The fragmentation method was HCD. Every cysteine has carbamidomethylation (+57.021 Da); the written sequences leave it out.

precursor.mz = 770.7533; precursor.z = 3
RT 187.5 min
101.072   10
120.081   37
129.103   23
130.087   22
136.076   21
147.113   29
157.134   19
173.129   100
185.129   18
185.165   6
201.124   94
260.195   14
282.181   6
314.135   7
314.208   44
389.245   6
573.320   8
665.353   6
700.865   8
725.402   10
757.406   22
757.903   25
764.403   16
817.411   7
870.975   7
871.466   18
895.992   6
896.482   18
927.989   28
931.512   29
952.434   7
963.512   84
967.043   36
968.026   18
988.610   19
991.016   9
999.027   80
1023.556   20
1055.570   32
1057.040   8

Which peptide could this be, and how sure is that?
SLLAANNLLAGLRGEPM(ox)PSELK
Est. probability: 0.99
Alternatives: nothing close

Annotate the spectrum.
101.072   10 [n/a]
120.081   37 [n/a]
129.103   23 [y1-18]
130.087   22 [y1-17]
136.076   21 [n/a]
147.113   29 [y1]
157.134   19 [internal-LA-28]
173.129   100 [a2]
185.129   18 [internal-LA]
185.165   6 [n/a]
201.124   94 [b2]
260.195   14 [y2]
282.181   6 [n/a]
314.135   7 [internal-PSE]
314.208   44 [b3]
389.245   6 [y3]
573.320   8 [y5]
665.353   6 [y12^2]
700.865   8 [y13^2]
725.402   10 [y14-64^2]
757.406   22 [y14^2]
757.903   25 [y14^2 isotope]
764.403   16 [n/a]
817.411   7 [y7]
870.975   7 [y16^2]
871.466   18 [n/a]
895.992   6 [y17-64^2]
896.482   18 [n/a]
927.989   28 [y17^2]
931.512   29 [y18-64^2]
952.434   7 [n/a]
963.512   84 [y18^2]
967.043   36 [n/a]
968.026   18 [n/a]
988.610   19 [n/a]
991.016   9 [n/a]
999.027   80 [y19^2]
1023.556   20 [n/a]
1055.570   32 [y20^2]
1057.040   8 [n/a]

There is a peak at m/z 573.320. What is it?
The peak at m/z 573.320 is y5: the last 5 residues (PSELK), charge 1+.